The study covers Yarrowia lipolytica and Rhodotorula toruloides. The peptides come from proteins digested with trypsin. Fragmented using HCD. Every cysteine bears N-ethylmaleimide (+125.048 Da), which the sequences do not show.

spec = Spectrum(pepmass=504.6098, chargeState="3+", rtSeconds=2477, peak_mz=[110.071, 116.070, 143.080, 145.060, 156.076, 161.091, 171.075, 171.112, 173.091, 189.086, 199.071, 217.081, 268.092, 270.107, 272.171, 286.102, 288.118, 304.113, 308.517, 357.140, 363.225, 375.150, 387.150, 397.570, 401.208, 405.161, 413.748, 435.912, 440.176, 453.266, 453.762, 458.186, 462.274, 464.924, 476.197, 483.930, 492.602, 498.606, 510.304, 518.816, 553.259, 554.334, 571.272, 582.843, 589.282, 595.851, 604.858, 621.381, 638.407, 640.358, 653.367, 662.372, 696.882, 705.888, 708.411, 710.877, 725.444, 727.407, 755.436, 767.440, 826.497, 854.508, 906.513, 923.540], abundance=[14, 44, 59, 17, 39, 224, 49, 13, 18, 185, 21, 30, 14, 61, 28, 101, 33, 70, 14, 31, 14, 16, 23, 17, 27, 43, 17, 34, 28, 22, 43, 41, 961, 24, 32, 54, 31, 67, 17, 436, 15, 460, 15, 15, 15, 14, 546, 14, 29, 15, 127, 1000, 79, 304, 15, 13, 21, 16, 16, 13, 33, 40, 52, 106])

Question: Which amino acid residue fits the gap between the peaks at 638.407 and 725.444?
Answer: The interval measures 87.037 and matches serine (S), residue mass 87.032.

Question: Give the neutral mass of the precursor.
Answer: 1510.808 Da, where the mass equals 3 times (m/z − 1.00728).

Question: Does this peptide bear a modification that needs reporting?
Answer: No, nothing to report.

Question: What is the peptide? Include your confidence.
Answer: TSDTALPTSPIRPR (confidence 99%)

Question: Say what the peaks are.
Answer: a(2) = 161.091; b(2)-H2O = 171.075; internal TA = 173.091; b(2) = 189.086; internal DT-H2O = 199.071; internal DT = 217.081; internal DTA-H2O = 270.107; y(2) = 272.171; b(3)-H2O = 286.102; internal DTA = 288.118; b(3) = 304.113; y(6)^2 = 363.225; internal SDTA = 375.150; b(4)-H2O = 387.150; b(4) = 405.161; y(7)^2 = 413.748; y(8)-H2O^2 = 453.266; y(8)-NH3^2 = 453.762; b(5)-H2O = 458.186; y(8)^2 = 462.274; b(5) = 476.197; p-H2O^3 = 498.606; y(9)-NH3^2 = 510.304; y(9)^2 = 518.816; y(10)^2 = 554.334; b(6)-H2O = 571.272; b(6) = 589.282; y(11)-H2O^2 = 595.851; y(11)^2 = 604.858; y(5)-NH3 = 621.381; y(5) = 638.407; y(12)-H2O^2 = 653.367; y(12)^2 = 662.372; y(13)-H2O^2 = 696.882; y(13)^2 = 705.888; y(6)-NH3 = 708.411; y(6) = 725.444; y(8)-NH3 = 906.513; y(8) = 923.540

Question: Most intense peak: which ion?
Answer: At m/z 662.372 the ion is y(12)^2, which denotes the last 12 residues (DTALPTSPIRPR), charge 2+.

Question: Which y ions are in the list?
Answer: y2, y5, y6, y7, y8, y9, y10, y11, y12 and y13.

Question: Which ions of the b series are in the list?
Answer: b2, b3, b4, b5 and b6.

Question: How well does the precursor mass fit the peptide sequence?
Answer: From the calculated m/z, 504.6107, an error of -1.8 ppm follows.